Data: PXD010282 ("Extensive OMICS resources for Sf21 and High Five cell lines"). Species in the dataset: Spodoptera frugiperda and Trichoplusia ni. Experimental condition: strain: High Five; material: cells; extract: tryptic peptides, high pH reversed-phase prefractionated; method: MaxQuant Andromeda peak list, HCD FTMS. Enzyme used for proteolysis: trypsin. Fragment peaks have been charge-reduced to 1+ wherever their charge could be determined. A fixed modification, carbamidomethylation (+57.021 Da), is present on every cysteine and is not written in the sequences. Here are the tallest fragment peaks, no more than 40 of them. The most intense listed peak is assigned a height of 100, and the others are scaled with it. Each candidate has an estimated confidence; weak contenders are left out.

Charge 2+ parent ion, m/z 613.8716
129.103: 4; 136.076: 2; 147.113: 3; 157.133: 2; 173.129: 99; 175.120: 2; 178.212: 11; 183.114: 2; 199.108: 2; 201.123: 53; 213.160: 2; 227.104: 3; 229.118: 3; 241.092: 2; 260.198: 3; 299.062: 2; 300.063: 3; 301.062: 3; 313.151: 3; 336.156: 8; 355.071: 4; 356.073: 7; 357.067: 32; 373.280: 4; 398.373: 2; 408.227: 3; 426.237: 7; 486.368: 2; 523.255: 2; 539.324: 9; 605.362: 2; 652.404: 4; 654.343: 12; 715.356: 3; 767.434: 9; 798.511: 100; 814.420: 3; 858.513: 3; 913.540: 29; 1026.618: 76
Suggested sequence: TVLDPNTLIIK (prob. 99%)
Molecular formula: C56H99N13O17
Explained intensity: 75%
Backbone bonds with an ion: 7 of 10
Source protein: Angiotensin-converting enzyme (LOC113496423, A0A7E5VSZ6)
Peaks accounted for:
y1-H2O: 129.103
y1: 147.113
a2: 173.129
b2-H2O: 183.114
b2: 201.123
int. VL: 213.160
int. LD: 229.118
y2: 260.198
int. PNT: 313.151
y3: 373.280
int. PNTL: 426.237
y4: 486.368
precursor-NH3(2+): 605.362
int. PNTLII: 652.404
y7: 798.511
y8: 913.540
y9: 1026.618